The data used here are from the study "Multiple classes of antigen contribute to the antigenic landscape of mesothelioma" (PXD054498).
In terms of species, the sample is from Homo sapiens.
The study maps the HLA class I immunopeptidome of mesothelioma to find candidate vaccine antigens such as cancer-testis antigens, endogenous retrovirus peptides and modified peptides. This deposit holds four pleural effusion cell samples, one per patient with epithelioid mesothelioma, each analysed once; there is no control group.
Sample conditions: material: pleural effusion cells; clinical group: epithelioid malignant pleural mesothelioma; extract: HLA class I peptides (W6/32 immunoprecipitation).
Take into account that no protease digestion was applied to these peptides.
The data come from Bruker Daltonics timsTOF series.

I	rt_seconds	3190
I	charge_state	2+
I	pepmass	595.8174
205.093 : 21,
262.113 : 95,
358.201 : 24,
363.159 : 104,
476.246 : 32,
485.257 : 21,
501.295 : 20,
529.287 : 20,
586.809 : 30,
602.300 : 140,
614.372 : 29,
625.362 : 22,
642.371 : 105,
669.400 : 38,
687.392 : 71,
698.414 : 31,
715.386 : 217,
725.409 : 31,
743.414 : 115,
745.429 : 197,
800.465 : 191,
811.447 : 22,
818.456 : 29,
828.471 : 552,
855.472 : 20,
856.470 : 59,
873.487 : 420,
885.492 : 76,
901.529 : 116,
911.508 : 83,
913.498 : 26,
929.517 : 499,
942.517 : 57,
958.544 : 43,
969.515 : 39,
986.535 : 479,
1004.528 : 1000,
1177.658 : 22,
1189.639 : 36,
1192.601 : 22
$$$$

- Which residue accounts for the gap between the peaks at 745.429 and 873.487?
  The gap is 128.058, which matches glutamine (Q), residue mass 128.059.

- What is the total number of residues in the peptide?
  The peptide is 10 residues long.

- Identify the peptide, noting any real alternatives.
  SVMQRLLTGW
Confidence: almost certain, 99%

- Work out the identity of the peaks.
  {"y1 +W": 205.09, "y2 +G": 262.11, "y3 +T": 363.16, "y4 +L": 476.25, "y6 +RL": 745.43, "y7 +Q": 873.49, "y8 +M": 1004.53, "b5": 602.30, "b6 +L": 715.39, "b6^2": 358.20, "b7 +L": 828.47, "b8 +T": 929.52, "b9 +G": 986.54, "y7-H2O": 855.47, "y7-NH3": 856.47, "b7-NH3": 811.45, "b8-H2O": 911.51, "b9-NH3": 969.52, "b9-NH3^2": 485.26, "a6": 687.39, "a7": 800.47, "a8": 901.53, "a9": 958.54, "parent-H2O^2": 586.81, "internal MQRL": 529.29}

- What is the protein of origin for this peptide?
  Nuclear pore complex protein Nup160 (NUP160, Q12769), residues 261 to 270.

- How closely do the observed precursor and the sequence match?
  Error -6.3 ppm vs. calculated m/z 595.8212.

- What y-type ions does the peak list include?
  y1, y2, y3, y4, y6, y7 and y8.